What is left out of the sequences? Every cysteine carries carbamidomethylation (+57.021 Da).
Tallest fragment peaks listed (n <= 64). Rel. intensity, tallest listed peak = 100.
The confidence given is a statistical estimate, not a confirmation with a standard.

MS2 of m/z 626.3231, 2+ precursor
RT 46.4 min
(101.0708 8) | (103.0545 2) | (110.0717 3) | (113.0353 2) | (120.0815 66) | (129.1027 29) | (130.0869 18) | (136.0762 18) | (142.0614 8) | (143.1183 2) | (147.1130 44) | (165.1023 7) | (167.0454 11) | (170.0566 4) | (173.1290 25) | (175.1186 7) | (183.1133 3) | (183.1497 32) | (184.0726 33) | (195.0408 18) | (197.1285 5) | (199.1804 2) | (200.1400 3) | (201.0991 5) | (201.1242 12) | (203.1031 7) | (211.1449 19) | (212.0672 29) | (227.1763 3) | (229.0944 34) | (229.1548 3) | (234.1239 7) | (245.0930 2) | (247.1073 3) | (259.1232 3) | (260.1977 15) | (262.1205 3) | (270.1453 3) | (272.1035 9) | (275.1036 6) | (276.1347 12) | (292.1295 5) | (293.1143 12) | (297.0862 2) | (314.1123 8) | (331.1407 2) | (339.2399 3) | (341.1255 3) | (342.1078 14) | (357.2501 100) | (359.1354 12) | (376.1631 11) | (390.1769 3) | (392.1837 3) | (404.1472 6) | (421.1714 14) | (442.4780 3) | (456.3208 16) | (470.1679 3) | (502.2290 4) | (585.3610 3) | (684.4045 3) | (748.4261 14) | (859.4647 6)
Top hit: NNFQYEVPLK
Certainty: very high, 99%
Alternative assignments: none
Calculated mass: 1250.6295 Da
Precursor mass error: +1.7 ppm
Intensity explained: 71%
Bond coverage: 8 of 9
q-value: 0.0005
Source protein: Glutathione hydrolase proenzyme (ggt, A0A0B7GPJ9)
Residues: 527-536
Order taken from the database: none
Fragment assignments:
y3: 357.2501
immonium F: 120.0815
y1: 147.1130
b2: 229.0944
int(PL-CO): 183.1497
y1-H2O: 129.1027
b2-NH3: 212.0672
int(PL): 211.1449
immonium Y: 136.0762
y1-NH3: 130.0869
y4: 456.3208
y2: 260.1977
y6: 748.4261
int(QYE): 421.1714
b3-NH3: 359.1354
int(FQ): 276.1347
int(YE): 293.1143
b3: 376.1631
immonium Q: 101.0708
int(NF-CO): 234.1239
y7-NH3: 859.4647
int(YE-H2O): 275.1036
int(QY): 292.1295
a2: 201.0991
int(VP): 197.1285
int(YEV): 392.1837
y3-H2O: 339.2399
int(NFQ): 390.1769
y5: 585.3610
int(NF): 262.1205

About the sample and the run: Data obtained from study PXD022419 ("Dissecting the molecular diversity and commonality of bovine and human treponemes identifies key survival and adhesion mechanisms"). The sample: material: cell pellet. The digesting enzyme was trypsin. The instrument in this experiment was Q Exactive.